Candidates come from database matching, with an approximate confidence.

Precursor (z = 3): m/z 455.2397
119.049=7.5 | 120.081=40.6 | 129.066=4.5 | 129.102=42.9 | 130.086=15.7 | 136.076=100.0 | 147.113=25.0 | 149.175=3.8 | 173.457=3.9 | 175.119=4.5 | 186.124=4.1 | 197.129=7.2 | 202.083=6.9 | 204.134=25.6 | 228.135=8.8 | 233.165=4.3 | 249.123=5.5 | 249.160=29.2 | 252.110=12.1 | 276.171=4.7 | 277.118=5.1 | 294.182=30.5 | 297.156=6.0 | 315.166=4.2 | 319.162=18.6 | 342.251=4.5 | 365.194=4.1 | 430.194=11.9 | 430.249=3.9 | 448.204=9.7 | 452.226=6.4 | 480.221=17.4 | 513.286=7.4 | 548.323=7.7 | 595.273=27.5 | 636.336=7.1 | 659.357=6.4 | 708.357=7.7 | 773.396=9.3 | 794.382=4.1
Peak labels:
  147.113 y1+
  294.182 y2+
  636.336 y5+
  773.396 y6+
  129.102 y1-H2O+
  130.086 y1-NH3+
  276.171 y2-H2O+
  249.160 a2+
  202.083 int NS
  228.135 int IN
  252.110 int HN
  297.156 int INS-H2O
  315.166 int INS
  365.194 int IHN
  452.226 int NSIH
  480.221 int HNLD
  120.081 Imm-F
  136.076 Imm-Y
What it could be:
1. YINSIHNLDFK: good
Elemental formula: C63H94N16O18; Precursor error: +3.0 ppm; Explained intensity: 67%; Protein: Fructose-1,6-bisphosphatase (glpX, D5RCD7); Protein positions: 327-337; Residues whose order the peaks leave open: Y1-I5, N7-D9
Probably mixed in: KIGMTQIFEDGK, 3+, precursor 456.24. Ions: y2+ 204.134, y3+ 319.162, b4+ 430.249, y4+ 448.204, y5+ 595.273, b6+ 659.357, y6+ 708.357

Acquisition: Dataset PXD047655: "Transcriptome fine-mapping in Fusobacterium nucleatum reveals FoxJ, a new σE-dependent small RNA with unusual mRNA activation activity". Sample organism: Fusobacterium nucleatum subsp. nucleatum ATCC 23726. Recorded for this sample: strain: ATCC 23726; material: cells; genome: NZ_CP028109.1. Protein cleavage by trypsin. Mass spectrometer: Orbitrap Fusion. Fragmentation method: HCD.